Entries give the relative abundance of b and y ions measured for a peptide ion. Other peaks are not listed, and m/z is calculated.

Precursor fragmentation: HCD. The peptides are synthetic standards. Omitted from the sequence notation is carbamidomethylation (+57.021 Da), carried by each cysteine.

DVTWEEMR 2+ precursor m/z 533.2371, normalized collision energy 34
175.119 65 y1
215.103 52 b2
306.159 34 y2
316.150 15 b3
375.666 6 y5^2
426.189 6 y6^2
435.202 28 y3
564.245 100 y4
750.324 73 y5
851.372 100 y6

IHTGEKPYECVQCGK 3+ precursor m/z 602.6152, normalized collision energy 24
147.113 1 y1
204.134 1 y2
251.150 32 b2
352.198 3 b3
364.165 3 y3
463.740 2 b8^2
492.223 2 y4
528.261 1 b9^2
538.262 1 b5
570.744 6 y9^2
608.277 1 b10^2
634.792 3 y10^2
657.811 1 b11^2
666.357 2 b6
699.313 1 y11^2
727.824 14 y12^2
751.323 4 y6
778.348 100 y13^2
830.366 1 b14^2
846.877 3 y14^2
880.365 2 y7
1043.428 1 y8
1140.481 6 y9

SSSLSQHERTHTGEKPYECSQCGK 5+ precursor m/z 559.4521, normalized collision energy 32
147.113 13 y1
175.071 73 b2
204.134 16 y2
262.103 3 b3
364.165 22 y3
370.147 5 y6^2
492.223 9 y4
564.726 32 y9^2
579.255 26 y5
628.774 11 y10^2
689.639 21 y17^3
721.806 19 y12^2
735.325 44 y18^3
739.286 30 y6
772.329 35 y13^2
778.011 16 y19^3
807.022 100 y20^3
840.859 7 y14^2
844.717 9 y21^3
868.329 20 y7
1031.392 10 y8
1128.445 22 y9

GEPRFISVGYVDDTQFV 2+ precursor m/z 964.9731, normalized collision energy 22
118.086 2 y1
187.071 2 b2
265.155 31 y2
393.213 14 y3
440.225 5 b4
494.261 7 y4
587.294 4 b5
603.319 4 b11^2
609.288 3 y5
700.378 43 b6
718.346 9 b13^2
724.315 14 y6
768.870 16 b14^2
787.410 17 b7
823.383 15 y7
832.899 76 b15^2
871.941 82 y15^2
886.478 54 b8
906.434 100 b16^2
936.462 4 y16^2
943.500 10 b9
986.447 5 y8
1043.468 24 y9
1106.563 29 b10
1142.536 6 y10
1205.631 38 b11
1229.568 19 y11
1320.658 12 b12
1435.685 10 b13
1536.733 12 b14
1664.792 11 b15

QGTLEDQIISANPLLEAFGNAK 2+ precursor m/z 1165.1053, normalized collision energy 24
147.113 5 y1
287.135 7 b3
389.214 19 y4
529.262 8 b5
536.283 21 y5
607.320 16 y6
644.289 11 b6
736.362 21 y7
849.446 8 y8
885.431 16 b8
998.515 16 b9
1059.583 46 y10
1156.584 100 b11
1173.626 31 y11
1244.663 20 y12
1331.695 65 y13
1444.779 57 y14